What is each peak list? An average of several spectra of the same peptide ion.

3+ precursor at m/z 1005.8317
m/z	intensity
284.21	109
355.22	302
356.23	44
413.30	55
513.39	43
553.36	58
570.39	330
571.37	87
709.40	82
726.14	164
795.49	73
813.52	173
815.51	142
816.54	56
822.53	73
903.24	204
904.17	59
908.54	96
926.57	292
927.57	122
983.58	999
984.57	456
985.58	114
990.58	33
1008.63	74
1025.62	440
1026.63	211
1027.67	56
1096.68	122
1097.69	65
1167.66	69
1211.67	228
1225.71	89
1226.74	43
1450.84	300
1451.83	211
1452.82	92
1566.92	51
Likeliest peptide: SHTSTADLLVWPEGAPQELPAGSTPPSNR (confidence 90%)
Mods: none; Chemical formula: C131H203N37O45; Calculated mass: 3014.4734 Da; Backbone bonds with an ion: 11 of 28
Fragment assignments:
mz,ion
570.39,y5
815.51,y8
983.58,y10
1096.68,y11
1225.71,y12
1450.84,y14
726.14,y14^2+
903.24,y18^2+
413.30,b4
813.52,b8
926.57,b9
1025.62,b10
513.39,b10^2+
1211.67,b11
553.36,y5-17
284.21,b6-18^2+
795.49,b8-18
908.54,b9-18
571.37,y5 M+1
816.54,y8 M+1
927.57,b9 M+1
984.57,y10 M+1
1026.63,b10 M+1
1097.69,y11 M+1
1226.74,y12 M+1
1451.83,y14 M+1

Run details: The sample was obtained from Zea mays. Fragmented by HCD. Expect fragment mass errors of up to 0.5 m/z.